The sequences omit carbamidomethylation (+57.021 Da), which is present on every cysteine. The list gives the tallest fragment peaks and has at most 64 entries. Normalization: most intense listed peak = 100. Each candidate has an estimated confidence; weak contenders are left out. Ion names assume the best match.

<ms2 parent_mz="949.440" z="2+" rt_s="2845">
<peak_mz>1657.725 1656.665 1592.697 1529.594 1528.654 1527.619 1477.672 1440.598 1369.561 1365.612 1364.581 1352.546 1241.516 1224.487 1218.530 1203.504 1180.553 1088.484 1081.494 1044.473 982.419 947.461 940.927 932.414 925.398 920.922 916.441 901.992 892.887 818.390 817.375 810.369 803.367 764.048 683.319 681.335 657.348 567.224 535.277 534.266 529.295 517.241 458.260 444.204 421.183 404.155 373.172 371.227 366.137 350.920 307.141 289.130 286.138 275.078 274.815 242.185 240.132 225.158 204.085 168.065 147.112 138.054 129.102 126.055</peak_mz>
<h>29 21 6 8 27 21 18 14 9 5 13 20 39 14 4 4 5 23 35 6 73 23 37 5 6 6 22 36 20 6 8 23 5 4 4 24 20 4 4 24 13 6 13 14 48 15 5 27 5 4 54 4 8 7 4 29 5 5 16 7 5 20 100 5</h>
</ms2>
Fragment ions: y1 +K (147.11), y2 +C (307.14), y3 +N (421.18), y4 +L (534.27), y5 +F (681.34), y6 +E (810.37), y7 +D (925.40), y8 +G (982.42), y9 +V (1081.49), y10 +C (1241.52), y11 +Q (1369.56), y12 +A (1440.60), y13 +S (1527.62), y14 +E (1656.67), y15(2+) +K (892.89), b2 +LK (242.19), b3 +E (371.23), b4 +S (458.26), b5 +A (529.30), b6 +Q (657.35), b7 +C (817.38), b8 +V (916.44), b10 +GD (1088.48), b12 +EF (1364.58), b13 +L (1477.67), y1-H2O (129.10), y2-H2O (289.13), y3-NH3 (404.16), y4-NH3 (517.24), y10-NH3 (1224.49), y11-NH3 (1352.55), b2-NH3 (225.16), parent-NH3(2+) (940.93), NC internal (275.08)
Peptide call: LKESAQCVGDEFLNCK (confidence 0.99)
Formula: C79H128N22O28S2; Monoisotopic mass: 1896.8710 Da; Source protein: Sorting nexin-8 (SNX8, Q9Y5X2); Residues the ladder does not order: none

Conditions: The sample was taken from Homo sapiens. Recorded for this sample: extract: whole proteome; method: triplex SILAC (light/medium/heavy), basic reversed-phase fractionation, Q Exactive; silac mix: light lenalidomide 1 uM, medium lenalidomide 10 uM, heavy DMSO; fraction: 23. The digesting enzyme was trypsin. Fragmented by HCD.